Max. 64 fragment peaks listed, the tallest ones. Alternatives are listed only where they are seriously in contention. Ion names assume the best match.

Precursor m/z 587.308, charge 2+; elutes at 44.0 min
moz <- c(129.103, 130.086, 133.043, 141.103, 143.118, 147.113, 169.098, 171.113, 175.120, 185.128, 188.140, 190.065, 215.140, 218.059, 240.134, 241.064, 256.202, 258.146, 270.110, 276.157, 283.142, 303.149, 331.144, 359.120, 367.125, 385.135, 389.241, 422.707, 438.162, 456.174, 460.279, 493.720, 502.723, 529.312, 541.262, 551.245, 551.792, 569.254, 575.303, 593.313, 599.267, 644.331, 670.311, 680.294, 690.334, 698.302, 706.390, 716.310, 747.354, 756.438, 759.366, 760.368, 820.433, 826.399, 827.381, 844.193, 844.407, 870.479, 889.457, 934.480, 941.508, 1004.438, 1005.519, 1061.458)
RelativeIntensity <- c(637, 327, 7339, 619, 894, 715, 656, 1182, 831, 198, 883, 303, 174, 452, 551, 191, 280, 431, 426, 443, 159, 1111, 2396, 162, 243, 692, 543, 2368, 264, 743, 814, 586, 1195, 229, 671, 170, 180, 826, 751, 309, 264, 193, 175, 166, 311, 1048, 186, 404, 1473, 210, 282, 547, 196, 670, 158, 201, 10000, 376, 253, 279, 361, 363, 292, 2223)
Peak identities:
175.120,y1
575.303,y5-H2O
169.098,b2
141.103,a2
240.134,b3
870.479,y8-CH4SO
593.313,y5
1005.519,y9
934.480,y8
529.312,y5-CH4SO
756.438,y7-CH4SO
820.433,y7
706.390,y6
551.792,y10++
Ranked matches: {"APANNITM(ox)AVR": "90%"}
Modified residues: oxidation on M8; Chemical formula: C48H84N16O16S; Monoisotopic mass: 1172.5972 Da; Share of listed intensity explained: 11%; Cleavages seen: 7 of 10; Taxon: Bombyx mori; Measured neutral mass: 1172.601 Da; Residues whose order the peaks leave open: T7-V10
Another precursor seems to contribute: IGC(cam)PGDDALEK, charge 2, m/z 587.77; its peaks: y1 147.113, b2 171.113, y2 276.157, b3 331.144, y3 389.241, y4 460.279, y6 690.334, y7 747.354, y8 844.407, y9 1004.438, y10 1061.458

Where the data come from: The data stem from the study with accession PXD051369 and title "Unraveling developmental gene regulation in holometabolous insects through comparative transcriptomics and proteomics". In terms of species, the sample is from Bombyx mori. The proteins had been digested by trypsin. The instrument was Orbitrap Exploris 480, and the fragmentation method was HCD.